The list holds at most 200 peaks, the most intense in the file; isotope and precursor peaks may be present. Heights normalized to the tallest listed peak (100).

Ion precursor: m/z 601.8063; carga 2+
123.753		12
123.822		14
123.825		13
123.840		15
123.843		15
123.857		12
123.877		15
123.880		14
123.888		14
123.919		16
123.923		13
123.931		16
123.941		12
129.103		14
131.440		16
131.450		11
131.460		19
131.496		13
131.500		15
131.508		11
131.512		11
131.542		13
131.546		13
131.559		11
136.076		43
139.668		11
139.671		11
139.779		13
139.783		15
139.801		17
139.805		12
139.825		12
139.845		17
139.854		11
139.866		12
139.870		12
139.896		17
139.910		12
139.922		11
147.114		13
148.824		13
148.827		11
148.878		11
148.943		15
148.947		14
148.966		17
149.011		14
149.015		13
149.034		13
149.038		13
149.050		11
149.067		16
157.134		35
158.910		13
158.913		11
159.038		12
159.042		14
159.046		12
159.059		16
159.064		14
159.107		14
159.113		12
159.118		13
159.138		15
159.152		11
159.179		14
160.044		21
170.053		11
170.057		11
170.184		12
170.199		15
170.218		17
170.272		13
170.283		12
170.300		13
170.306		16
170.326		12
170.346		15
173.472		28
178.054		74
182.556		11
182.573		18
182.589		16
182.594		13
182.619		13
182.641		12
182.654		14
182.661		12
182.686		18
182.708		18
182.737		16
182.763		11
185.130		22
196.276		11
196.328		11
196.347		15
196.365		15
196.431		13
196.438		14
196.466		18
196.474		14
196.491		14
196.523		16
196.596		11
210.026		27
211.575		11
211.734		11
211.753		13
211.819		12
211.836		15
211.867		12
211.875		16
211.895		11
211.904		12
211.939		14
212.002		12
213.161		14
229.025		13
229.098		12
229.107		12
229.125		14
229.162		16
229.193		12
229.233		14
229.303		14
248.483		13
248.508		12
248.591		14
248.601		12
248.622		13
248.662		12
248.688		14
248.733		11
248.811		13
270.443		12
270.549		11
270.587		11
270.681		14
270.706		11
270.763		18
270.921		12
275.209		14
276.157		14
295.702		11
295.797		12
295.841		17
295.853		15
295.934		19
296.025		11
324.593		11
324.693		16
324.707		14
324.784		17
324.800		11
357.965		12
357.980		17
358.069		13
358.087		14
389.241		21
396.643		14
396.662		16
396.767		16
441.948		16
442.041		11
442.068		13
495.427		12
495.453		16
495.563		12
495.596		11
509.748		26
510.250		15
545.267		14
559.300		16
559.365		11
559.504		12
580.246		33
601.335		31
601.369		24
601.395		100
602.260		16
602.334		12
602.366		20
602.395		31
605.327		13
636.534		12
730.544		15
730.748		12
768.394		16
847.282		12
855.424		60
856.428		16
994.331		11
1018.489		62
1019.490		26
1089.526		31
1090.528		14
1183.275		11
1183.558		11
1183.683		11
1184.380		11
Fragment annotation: 147.114 (y1), 275.209 (y2), 605.327 (y5), 768.394 (y6), 855.424 (y7), 1018.489 (y8), 509.748 (y8++), 1089.526 (y9), 545.267 (y9++), 185.130 (b2), 129.103 (y1-H2O), 157.134 (a2), 136.076 (imm(Y)), 510.250 (y8++ isotope), 856.428 (y7 isotope), 1019.490 (y8 isotope), 1090.528 (y9 isotope)
Proposed peptide: IAYSYNTDKK
Assignment confidence: very strong, 99%
Mods: none | Share of listed intensity explained: 14% | Backbone bonds with an ion: 7 of 9 | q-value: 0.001 | From protein: Trigger factor (tig, Q1PW16) | Location: 386-395 | Organism: Kuenenia stuttgartiensis | Observed mass: 1201.598 Da | Peptide ends: one end was not made by the enzyme | Residues the ladder does not order: N6-D8

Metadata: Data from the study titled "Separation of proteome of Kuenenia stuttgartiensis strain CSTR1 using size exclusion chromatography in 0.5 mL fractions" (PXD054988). Sample origin: Candidatus Kuenenia stuttgartensis. The digest was prepared with trypsin. Acquisition details: instrument Orbitrap Fusion, fragmentation HCD.